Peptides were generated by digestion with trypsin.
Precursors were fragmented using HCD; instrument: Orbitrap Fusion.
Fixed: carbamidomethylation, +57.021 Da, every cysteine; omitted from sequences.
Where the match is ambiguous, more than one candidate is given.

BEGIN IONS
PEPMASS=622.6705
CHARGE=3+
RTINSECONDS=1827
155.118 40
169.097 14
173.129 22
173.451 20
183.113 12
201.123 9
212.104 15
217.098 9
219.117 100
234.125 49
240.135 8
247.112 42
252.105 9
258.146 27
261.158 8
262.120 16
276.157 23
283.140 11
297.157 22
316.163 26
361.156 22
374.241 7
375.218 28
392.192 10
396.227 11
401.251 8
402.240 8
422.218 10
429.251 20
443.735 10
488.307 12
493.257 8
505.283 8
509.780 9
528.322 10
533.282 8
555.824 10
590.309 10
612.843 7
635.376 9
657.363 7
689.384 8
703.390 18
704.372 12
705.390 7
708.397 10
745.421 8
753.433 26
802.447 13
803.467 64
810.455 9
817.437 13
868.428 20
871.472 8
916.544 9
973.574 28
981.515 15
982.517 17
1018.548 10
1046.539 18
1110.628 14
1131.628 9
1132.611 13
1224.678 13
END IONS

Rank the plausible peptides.
#1 M[Oxidation]VNPAINHGLPAFLVEK | 0.99

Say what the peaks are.
219.12  a2
803.47  y7
247.11  b2
375.22  y3
973.57  y9
258.15  y2-H2O
753.43  y14++
276.16  y2
297.16  b3-CH4SO
361.16  b3
429.25  int(LPAF)
212.10  int(NP)
1110.63  y10
169.10  int(PA)
1224.68  y11
183.11  b2-CH4SO
488.31  y4
283.14  int(NPA)
396.23  int(NPAI)
422.22  int(INHG)
528.32  int(PAFLV)
590.31  int(PAINHG)
555.82  y10++
916.54  y8
810.46  y15++
635.38  y5
402.24  y7++
533.28  int(PAINH)
689.38  y6-NH3
612.84  y11++
657.36  int(PAFLVE)

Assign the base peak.
The annotation at m/z 219.117 is a2, which stands for the first 2 residues (MV), charge 1+, minus CO.

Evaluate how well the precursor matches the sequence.
By calculation the m/z is 622.6696, which means an error of +1.5 ppm.

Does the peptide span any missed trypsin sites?
Zero.

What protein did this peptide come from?
Histidine ammonia-lyase (hutH, D5RDU3), residues 363 to 379.